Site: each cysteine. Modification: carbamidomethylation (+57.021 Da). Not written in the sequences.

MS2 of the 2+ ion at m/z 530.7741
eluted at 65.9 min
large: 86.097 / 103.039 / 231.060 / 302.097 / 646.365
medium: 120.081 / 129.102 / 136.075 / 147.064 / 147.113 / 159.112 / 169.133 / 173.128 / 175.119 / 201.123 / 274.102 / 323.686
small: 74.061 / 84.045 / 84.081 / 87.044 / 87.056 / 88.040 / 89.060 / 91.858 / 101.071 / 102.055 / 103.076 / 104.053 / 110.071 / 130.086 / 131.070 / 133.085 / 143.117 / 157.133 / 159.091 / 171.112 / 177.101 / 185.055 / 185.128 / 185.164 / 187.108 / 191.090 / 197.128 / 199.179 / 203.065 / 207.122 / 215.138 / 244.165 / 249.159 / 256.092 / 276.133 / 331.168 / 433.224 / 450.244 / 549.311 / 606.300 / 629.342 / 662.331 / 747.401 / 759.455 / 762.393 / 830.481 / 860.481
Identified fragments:
y1: 175.119
y3: 450.244
y4: 549.311
y5: 646.365
y5^2: 323.686
y6: 759.455
y7: 830.481
b2: 231.060
b3: 302.097
y5-NH3: 629.342
a1: 88.040
a2: 203.065
a3: 274.102
internal-AL-CO: 157.133
internal-PV-CO: 169.133
internal-AL: 185.128
internal-PV: 197.128
internal-FQ: 276.133
immonium Q-NH3: 84.045
immonium L/I: 86.097
immonium Q: 101.071
immonium F: 120.081
Ranking:
  DDALPVFQR (near certain)
PTMs: none
Precursor mass error: -1.2 ppm
Explained intensity: 57%
Backbone bonds with an ion: 6 of 8
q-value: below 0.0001
Protein: Protein LTV1 (LTV1, P34078)
Protein positions: 132-140
Protein's organism: Saccharomyces cerevisiae
Order not shown by the fragments: F7-Q8

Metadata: Sample organism: Saccharomyces cerevisiae. The sample: strain: S288c (ATCC 204508); material: tryptic digest of whole cells with spiked-in protein digests; spike-in mixture: sample 1. Protease for the digest: trypsin. The instrument in this experiment was Q Exactive; ions were fragmented by HCD.